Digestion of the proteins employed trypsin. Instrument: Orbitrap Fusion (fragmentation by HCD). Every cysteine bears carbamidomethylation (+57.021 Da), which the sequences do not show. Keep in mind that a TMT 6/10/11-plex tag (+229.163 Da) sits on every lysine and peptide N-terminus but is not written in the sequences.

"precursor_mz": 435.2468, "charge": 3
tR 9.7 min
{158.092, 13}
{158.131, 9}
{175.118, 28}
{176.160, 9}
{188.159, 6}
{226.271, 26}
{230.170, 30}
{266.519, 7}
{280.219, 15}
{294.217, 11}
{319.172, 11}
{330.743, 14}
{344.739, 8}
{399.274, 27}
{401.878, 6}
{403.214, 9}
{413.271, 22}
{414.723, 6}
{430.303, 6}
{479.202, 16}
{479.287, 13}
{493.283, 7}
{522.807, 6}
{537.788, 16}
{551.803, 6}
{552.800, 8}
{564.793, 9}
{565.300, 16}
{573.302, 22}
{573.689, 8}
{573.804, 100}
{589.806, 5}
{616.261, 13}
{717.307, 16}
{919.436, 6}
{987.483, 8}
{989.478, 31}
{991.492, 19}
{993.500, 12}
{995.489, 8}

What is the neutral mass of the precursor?
Using (m/z − 1.00728) × 3, the mass is 1302.719 Da.

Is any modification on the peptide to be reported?
No reportable modification.

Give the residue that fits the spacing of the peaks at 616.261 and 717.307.
A gap of 101.046 fits threonine (T), residue mass 101.048.

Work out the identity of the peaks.
175.118,y1+
319.172,y3+
479.202,y4+
616.261,y5+
717.307,y6+
294.217,b1++
344.739,b2++
413.271,b3++
493.283,b4++
158.092,y1-NH3+
230.170,cleaved tag

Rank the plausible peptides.
KTHCSGR, probability 99%

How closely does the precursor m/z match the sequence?
The theoretical value, m/z 435.2484, yields a relative error of -3.6 ppm.

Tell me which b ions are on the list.
b1, b2, b3 and b4.

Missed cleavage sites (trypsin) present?
1: after K1.

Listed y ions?
y1, y3, y4, y5 and y6.